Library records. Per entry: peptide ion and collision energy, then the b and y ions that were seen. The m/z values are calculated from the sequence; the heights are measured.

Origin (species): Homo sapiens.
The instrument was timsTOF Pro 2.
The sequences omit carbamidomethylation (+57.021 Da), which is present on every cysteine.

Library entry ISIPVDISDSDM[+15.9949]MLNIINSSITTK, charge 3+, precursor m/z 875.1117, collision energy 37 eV
#1 248.160/26% (y2)
#2 314.207/35% (b3)
#3 349.208/66% (y3)
#4 432.245/51% (y8++)
#5 462.292/31% (y4)
#6 488.787/24% (y9++)
#7 510.329/29% (b5)
#8 545.809/50% (y10++)
#9 549.324/23% (y5)
#10 602.351/43% (y11++)
#11 625.356/21% (b6)
#12 636.356/34% (y6)
#13 738.440/71% (b7)
#14 741.389/44% (y13++)
#15 750.399/52% (y7)
#16 825.472/30% (b8)
#17 842.418/41% (y15++)
#18 863.483/100% (y8)
#19 940.499/45% (b9)
#20 943.448/38% (y17++)
#21 976.567/29% (y9)
#22 999.990/40% (y18++)
#23 1027.531/20% (b10)
#24 1057.503/46% (y19++)
#25 1090.610/31% (y10)
#26 1107.037/24% (y20++)
#27 1142.558/34% (b11)
#28 1155.564/25% (y21++)
#29 1203.694/17% (y11)
#30 1212.106/21% (y22++)
#31 1289.593/9% (b12)
#32 1334.735/28% (y12)
#33 1420.633/19% (b13)
#34 1533.718/19% (b14)

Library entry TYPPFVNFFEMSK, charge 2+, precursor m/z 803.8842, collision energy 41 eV
#1 265.118/90% (b2)
#2 459.224/42% (b4)
#3 494.228/59% (y4)
#4 641.296/62% (y5)
#5 705.361/71% (b6)
#6 788.365/97% (y6)
#7 902.408/69% (y7)
#8 1001.476/100% (y8)
#9 1148.544/74% (y9)
#10 1245.597/60% (y10)
#11 1342.650/56% (y11)

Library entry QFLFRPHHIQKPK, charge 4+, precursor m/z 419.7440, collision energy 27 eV
#1 244.166/60% (y2)
#2 346.698/7% (b5++)
#3 372.261/100% (y3)
#4 375.735/88% (y6++)
#5 444.264/72% (y7++)
#6 500.319/43% (y4)
#7 613.403/52% (y5)
#8 644.375/81% (y10++)
#9 692.388/65% (b5)
#10 700.917/75% (y11++)
#11 750.462/71% (y6)
#12 789.441/58% (b6)
#13 887.521/61% (y7)
#14 926.500/34% (b7)
#15 984.574/61% (y8)

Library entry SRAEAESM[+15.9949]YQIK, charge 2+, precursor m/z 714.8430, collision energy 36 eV
#1 260.197/94% (y2)
#2 388.255/100% (y3)
#3 444.220/26% (b4)
#4 515.257/84% (b5)
#5 644.300/46% (b6)
#6 731.332/65% (b7)
#7 785.386/52% (y6)
#8 878.367/43% (b8)
#9 1041.431/43% (b9)
#10 1169.489/34% (b10)
#11 1282.573/59% (b11)